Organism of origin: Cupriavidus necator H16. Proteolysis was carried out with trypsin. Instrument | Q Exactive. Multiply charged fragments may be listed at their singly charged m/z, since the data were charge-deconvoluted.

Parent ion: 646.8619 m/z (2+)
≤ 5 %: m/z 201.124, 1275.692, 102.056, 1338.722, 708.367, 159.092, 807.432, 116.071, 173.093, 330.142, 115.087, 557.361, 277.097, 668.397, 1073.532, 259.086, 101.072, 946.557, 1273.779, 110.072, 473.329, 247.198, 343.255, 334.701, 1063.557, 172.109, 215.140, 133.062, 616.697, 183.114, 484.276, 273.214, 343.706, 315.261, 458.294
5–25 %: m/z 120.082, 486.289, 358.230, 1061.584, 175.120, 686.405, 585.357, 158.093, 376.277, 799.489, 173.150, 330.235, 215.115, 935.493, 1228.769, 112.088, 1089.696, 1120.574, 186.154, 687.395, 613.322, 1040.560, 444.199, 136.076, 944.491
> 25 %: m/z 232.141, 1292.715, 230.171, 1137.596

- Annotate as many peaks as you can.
  175.120 y1
232.141 y2
708.367 y6
807.432 y7
935.493 y8
358.230 b1
486.289 b2
585.357 b3
686.405 b4
799.489 b5
946.557 b6
1061.584 b7
158.093 y1-NH3
215.115 y2-NH3
330.142 y3-NH3
668.397 b4-H2O
330.235 a1
458.294 a2
557.361 a3
1292.715 precursor
183.114 int VT-H2O
201.124 int VT
215.140 int TL
101.072 imm. Q
112.088 imm. R-NH3
120.082 imm. F
230.171 intact tag

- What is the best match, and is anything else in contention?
  1. (tmt)-QQVTLFDGR 0.99

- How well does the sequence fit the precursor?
  m/z (calc) = 646.8616; error = +0.4 ppm.

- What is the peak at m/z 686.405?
  The peak at m/z 686.405 is the ion b4, which here means the first 4 residues (QQVT), charge 1+.

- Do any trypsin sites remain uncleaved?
  Missed sites: 0.

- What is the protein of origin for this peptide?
  DNA-directed RNA polymerase subunit beta (rpoB, Q0K606), residues 1234 to 1242.